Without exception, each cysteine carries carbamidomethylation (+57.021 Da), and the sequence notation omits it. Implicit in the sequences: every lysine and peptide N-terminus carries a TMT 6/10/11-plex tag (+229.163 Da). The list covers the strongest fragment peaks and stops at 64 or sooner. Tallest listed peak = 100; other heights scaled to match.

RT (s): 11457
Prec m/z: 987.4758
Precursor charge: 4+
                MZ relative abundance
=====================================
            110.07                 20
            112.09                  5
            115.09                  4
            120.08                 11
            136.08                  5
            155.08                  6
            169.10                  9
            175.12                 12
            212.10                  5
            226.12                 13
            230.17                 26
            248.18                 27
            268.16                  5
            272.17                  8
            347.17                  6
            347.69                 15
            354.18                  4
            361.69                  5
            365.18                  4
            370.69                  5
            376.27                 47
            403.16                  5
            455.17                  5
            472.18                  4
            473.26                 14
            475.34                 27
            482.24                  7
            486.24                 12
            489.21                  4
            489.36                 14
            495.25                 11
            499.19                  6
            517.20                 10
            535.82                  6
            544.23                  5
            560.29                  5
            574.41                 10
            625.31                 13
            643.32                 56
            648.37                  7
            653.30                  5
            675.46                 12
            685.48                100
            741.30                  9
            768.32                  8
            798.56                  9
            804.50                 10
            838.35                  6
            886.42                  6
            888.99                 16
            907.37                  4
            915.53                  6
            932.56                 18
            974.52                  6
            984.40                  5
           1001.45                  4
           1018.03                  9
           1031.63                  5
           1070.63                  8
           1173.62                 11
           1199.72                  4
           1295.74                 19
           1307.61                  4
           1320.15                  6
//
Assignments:
110.07  imm H
212.10  internal-PGG
230.17  intact tag
268.16  internal-LPG
376.27  y(1)
473.26  b(3)
489.36  y(2)
560.29  b(4)
643.32  b(5)-H3PO4
685.48  y(4)
741.30  b(5)
798.56  y(5)
838.35  b(6)
1307.61  b(11)
Best candidate: GADST(+79.97)PPSTALPGGGGGGGGVDSTSGSSADGDAHIPVIK picked at isotope +2 [tentative]

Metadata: Organism of origin: Chlamydomonas reinhardtii. Experimental condition: method: TMT 6-plex, Q Exactive Plus. The digestion used trypsin. The peptide ions were fragmented by HCD.